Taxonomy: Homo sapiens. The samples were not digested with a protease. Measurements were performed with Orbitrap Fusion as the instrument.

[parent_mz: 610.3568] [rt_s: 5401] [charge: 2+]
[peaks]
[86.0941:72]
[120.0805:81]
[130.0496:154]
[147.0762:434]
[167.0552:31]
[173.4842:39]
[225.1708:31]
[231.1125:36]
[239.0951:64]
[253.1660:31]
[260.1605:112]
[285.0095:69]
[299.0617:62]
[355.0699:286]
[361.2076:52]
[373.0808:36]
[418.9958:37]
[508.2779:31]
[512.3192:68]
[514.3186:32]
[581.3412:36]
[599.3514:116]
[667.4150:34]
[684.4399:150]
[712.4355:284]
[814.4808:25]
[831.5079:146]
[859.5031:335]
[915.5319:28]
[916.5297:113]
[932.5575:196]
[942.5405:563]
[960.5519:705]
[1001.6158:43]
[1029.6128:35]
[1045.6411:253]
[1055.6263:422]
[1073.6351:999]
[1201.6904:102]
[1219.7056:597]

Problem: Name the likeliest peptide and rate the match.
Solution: {"RLIESLFTIQ": "99%"}

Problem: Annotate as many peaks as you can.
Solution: [(147.0762, "y1"), (260.1605, "y2"), (361.2076, "y3"), (508.2779, "y4"), (512.3192, "b4"), (599.3514, "b5"), (712.4355, "b6"), (859.5031, "b7"), (960.5519, "b8"), (1073.6351, "b9"), (130.0496, "y1-NH3"), (253.1660, "b2-NH3"), (581.3412, "b5-H2O"), (942.5405, "b8-H2O"), (1055.6263, "b9-H2O"), (684.4399, "a6"), (831.5079, "a7"), (932.5575, "a8"), (1045.6411, "a9"), (1219.7056, "precursor"), (120.0805, "immonium F")]

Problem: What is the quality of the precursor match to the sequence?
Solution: Against the calculated m/z of 610.3559, the error is +1.5 ppm.

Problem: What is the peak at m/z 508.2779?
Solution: The identity of the m/z 508.2779 peak is y4: the last 4 residues (FTIQ), charge 1+.

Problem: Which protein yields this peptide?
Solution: General transcription factor 3C polypeptide 1 (GTF3C1, Q12789), residues 629 to 638.